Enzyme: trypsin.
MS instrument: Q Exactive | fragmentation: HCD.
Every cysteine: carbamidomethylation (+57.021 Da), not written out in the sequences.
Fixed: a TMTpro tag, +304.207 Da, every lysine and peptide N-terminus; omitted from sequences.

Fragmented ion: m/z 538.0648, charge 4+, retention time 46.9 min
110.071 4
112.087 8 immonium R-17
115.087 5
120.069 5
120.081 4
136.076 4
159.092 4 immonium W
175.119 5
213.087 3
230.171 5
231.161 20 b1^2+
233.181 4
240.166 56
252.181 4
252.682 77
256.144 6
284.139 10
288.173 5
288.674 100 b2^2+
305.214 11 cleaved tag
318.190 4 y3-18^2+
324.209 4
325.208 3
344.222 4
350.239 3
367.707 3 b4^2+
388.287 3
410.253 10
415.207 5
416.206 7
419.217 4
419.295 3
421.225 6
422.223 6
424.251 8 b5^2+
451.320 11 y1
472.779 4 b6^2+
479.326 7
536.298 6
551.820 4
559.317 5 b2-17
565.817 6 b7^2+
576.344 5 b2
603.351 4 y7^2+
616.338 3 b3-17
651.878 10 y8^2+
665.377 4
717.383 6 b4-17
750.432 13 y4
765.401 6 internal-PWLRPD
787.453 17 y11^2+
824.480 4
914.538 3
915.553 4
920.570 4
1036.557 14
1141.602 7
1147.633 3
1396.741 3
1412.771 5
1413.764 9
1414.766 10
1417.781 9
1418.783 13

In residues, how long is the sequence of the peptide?
It contains 13 residues.

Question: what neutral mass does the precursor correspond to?
M = (m/z − 1.00728) × 4 = 2148.230 Da.

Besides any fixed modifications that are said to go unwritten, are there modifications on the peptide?
Yes. On the peptide: deamidation on N2.

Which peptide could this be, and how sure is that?
RN[Deamidated]GTLPWLRPDSK (99%)